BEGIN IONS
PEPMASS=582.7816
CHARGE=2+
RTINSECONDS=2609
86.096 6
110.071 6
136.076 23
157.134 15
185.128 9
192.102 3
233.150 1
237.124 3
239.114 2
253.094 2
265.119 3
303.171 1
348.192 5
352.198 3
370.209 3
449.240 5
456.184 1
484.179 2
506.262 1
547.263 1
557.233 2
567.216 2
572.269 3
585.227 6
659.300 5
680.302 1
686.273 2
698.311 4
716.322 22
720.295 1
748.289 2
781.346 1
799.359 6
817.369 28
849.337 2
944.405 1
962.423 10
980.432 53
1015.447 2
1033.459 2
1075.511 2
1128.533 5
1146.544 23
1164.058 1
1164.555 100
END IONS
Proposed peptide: ALYTGSSDHTI
Match probability: 99%
Modifications: none
Chemical formula: C50H77N13O19
Share of listed intensity explained: 85%
Bonds covered: 9 of 10
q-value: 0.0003
Measured neutral mass: 1163.549 Da
Peaks accounted for: 86.096 immonium L/I, 110.071 immonium H, 136.076 immonium Y, 157.134 a2, 185.128 b2, 233.150 y2, 237.124 int. YT-CO, 239.114 int. HT, 253.094 int. DH, 265.119 int. YT, 348.192 b3, 352.198 y3-H2O, 370.209 y3, 449.240 b4, 506.262 b5, 547.263 y10^2, 572.269 y5, 659.300 y6, 698.311 y7-H2O, 716.322 y7, 799.359 y8-H2O, 817.369 y8, 962.423 y9-H2O, 980.432 y9, 1015.447 b10-H2O, 1033.459 b10, 1075.511 y10-H2O, 1164.555 parent

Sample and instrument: Organism of origin: Homo sapiens. The sample: run type: fraction series; strain: SK-N-MC expressing HLA-A*02:01; material: cells; health: Ewing sarcoma; treatment: untreated; extract: HLA class I peptides (bb7.2 immunoprecipitation); fraction: 5. These are peptides measured without any protease digest. Mass spectrometer: Orbitrap Fusion.